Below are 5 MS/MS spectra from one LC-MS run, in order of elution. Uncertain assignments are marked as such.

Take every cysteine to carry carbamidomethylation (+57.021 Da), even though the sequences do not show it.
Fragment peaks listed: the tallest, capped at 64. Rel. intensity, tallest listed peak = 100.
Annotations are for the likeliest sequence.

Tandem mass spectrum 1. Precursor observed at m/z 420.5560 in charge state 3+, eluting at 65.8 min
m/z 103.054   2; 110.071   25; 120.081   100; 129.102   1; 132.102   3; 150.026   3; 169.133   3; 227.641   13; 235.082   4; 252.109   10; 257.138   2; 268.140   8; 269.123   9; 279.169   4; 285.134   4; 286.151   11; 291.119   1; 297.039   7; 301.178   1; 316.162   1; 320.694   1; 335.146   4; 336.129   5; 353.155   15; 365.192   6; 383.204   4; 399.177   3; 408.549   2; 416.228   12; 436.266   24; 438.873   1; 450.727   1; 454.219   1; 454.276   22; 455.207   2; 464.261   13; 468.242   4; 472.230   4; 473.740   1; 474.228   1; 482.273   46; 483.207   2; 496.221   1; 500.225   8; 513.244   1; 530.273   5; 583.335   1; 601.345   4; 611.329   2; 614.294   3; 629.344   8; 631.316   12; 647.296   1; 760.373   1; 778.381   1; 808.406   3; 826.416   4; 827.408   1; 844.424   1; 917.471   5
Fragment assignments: 132.102 = y1 +L, 279.169 = y2 +F, 416.228 = y3 +H, 530.273 = y4 +N, 631.316 = y5 +T, 316.162 = y5^2+, 778.381 = y6 +F, 286.151 = b2 +ER, 383.204 = b3 +P, 482.273 = b4 +V, 629.344 = b5 +F, 844.424 = b7 +TN, 513.244 = y4-17, 614.294 = y5-17, 760.373 = y6-18, 268.140 = b2-18, 269.123 = b2-17, 365.192 = b3-18, 464.261 = b4-18, 611.329 = b5-18, 826.416 = b7-18, 827.408 = b7-17, 454.276 = a4, 601.345 = a5, 252.109 = int. NH, 257.138 = int. HF-28, 285.134 = int. HF, 335.146 = int. TNH-18, 353.155 = int. TNH, 399.177 = int. NHF, 500.225 = int. FTNH, 110.071 = imm(H), 120.081 = imm(F)
Peptide candidates: {"ERPVFTNHFL": 0.99}
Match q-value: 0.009
Order not fixed by the main ion series: E1-R2

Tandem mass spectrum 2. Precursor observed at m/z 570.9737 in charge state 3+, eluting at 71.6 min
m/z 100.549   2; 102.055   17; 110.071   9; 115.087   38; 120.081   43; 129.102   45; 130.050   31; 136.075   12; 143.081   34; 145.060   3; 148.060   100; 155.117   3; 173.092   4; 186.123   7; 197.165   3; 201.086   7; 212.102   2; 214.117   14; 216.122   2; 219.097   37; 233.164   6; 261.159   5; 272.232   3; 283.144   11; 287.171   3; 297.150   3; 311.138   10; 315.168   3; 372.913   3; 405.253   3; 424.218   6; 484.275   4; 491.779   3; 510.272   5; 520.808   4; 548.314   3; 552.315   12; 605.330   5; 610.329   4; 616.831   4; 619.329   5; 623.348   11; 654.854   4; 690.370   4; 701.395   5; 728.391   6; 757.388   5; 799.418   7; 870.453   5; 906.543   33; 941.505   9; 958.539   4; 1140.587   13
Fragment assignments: 148.060 = y1 +E, 219.097 = y2 +A, 143.081 = b2 +AA, 214.117 = b3 +A, 315.168 = b4 +T, 757.388 = b8, 870.453 = b9 +L, 941.505 = b10 +A, 616.831 = b12^2+ +KY, 690.370 = b13^2+ +F, 130.050 = y1-18, 201.086 = y2-18, 610.329 = b7-18, 115.087 = a2, 186.123 = a3, 287.171 = a4, 173.092 = int. AT, 233.164 = int. FL-28, 261.159 = int. FL, 283.144 = int. YF-28, 311.138 = int. YF, 510.272 = int. AKYF, 552.315 = int. KYFL, 102.055 = imm(E), 120.081 = imm(F), 136.075 = imm(Y)
Peptide candidates: {"AAATGKQELAKYFLAE": 0.99}
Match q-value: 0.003
Order not fixed by the main ion series: G5-E8, K11-Y12

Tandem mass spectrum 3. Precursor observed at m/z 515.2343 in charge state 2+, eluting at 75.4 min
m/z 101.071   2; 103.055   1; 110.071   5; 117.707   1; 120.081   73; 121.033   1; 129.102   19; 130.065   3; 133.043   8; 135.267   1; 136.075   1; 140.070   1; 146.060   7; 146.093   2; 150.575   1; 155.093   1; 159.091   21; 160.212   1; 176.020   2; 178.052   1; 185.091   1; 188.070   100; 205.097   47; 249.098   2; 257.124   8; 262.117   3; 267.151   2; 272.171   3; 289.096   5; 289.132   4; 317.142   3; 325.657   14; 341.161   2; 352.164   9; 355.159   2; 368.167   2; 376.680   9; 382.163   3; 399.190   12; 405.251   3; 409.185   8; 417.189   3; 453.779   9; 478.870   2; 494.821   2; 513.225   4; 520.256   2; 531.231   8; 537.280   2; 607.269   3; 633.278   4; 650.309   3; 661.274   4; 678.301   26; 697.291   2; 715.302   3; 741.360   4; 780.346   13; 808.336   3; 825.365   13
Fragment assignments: 205.097 = y1 +W, 352.164 = y2 +F, 741.360 = y5 +KNF, 289.096 = b3 +AGC, 417.189 = b4 +K, 531.231 = b5 +N, 678.301 = b6 +F, 825.365 = b7 +F, 513.225 = b5-18, 661.274 = b6-17, 808.336 = b7-17, 101.071 = a2, 650.309 = a6, 262.117 = int. NF, 289.132 = int. CK, 409.185 = int. NFF, 537.280 = int. KNFF, 120.081 = imm(F), 133.043 = imm(C(cam)), 159.091 = imm(W)
Peptide candidates: {"AGCKNFFW": 0.80}

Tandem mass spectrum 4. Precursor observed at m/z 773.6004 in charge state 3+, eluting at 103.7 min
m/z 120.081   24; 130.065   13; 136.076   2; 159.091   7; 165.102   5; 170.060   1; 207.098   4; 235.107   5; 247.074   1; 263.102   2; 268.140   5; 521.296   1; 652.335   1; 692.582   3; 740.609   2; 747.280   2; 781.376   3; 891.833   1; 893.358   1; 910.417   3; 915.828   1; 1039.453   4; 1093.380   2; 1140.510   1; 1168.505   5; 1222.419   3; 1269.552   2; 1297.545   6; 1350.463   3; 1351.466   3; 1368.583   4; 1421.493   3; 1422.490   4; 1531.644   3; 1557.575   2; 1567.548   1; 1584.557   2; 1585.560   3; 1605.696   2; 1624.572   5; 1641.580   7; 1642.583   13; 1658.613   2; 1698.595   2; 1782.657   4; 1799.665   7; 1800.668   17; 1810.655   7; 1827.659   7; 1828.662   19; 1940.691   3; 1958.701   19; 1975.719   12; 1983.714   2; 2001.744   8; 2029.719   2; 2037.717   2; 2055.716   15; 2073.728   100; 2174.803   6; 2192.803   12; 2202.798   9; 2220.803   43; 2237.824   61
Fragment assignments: no ion series assigned
Peptide candidates: no peptide assigned

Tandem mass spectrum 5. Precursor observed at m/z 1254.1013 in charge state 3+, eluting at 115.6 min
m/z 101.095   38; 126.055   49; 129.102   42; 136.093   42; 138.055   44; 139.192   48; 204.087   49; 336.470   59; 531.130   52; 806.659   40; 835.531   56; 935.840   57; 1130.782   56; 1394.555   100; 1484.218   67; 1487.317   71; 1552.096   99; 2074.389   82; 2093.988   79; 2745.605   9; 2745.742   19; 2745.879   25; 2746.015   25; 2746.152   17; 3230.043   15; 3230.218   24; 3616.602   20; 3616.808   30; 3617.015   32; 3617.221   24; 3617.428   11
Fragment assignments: no ion series assigned
Peptide candidates: no peptide assigned

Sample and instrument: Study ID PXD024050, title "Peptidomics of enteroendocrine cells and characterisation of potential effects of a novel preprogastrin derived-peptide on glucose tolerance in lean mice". Species sampled: Mus musculus. These peptides were analyzed without prior protease digestion. The instrument used was Q Exactive.